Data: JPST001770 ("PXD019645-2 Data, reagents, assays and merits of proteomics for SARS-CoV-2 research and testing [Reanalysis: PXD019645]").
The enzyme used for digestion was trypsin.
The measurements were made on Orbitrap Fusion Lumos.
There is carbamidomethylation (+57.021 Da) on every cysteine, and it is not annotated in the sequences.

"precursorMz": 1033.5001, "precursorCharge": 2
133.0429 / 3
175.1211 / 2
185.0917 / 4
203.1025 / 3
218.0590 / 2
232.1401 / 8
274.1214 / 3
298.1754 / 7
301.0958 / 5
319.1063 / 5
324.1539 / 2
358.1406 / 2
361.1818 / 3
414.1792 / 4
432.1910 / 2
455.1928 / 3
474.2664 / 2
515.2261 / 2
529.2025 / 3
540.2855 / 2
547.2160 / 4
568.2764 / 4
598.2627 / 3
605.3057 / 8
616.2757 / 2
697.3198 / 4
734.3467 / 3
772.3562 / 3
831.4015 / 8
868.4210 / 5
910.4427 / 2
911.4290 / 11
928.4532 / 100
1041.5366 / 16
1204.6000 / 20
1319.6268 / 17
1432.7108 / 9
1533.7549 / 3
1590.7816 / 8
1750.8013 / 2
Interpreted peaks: 175.1211 -> y1, 232.1401 -> y2, 361.1818 -> y3, 474.2664 -> y4, 605.3057 -> y5, 734.3467 -> y6, 831.4015 -> y7, 928.4532 -> y8, 1041.5366 -> y9, 1204.6000 -> y10, 1319.6268 -> y11, 1432.7108 -> y12, 1533.7549 -> y13, 1590.7816 -> y14, 1750.8013 -> y15, 203.1025 -> b2, 910.4427 -> y8-H2O, 911.4290 -> y8-NH3, 185.0917 -> b2-H2O, 298.1754 -> b3-H2O, 515.2261 -> b5-H2O, 616.2757 -> b6-H2O, 218.0590 -> int. CG, 274.1214 -> int. LC, 301.0958 -> int. CGT-H2O, 319.1063 -> int. CGT, 324.1539 -> int. PPE, 358.1406 -> int. PEM, 432.1910 -> int. TLCG, 455.1928 -> int. PPEM, 568.2764 -> int. PPEMI, 697.3198 -> int. PPEMIE, 133.0429 -> imm. C(cam)
Best match: TTLCGTLDYLPPEMIEGR, probability 99%
PTMs: only the fixed ones | Elemental formula: C89H144N22O30S2 | Mass error: -0.2 ppm | Bonds covered: 16 of 17 | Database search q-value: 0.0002 | Residues whose order the peaks leave open: none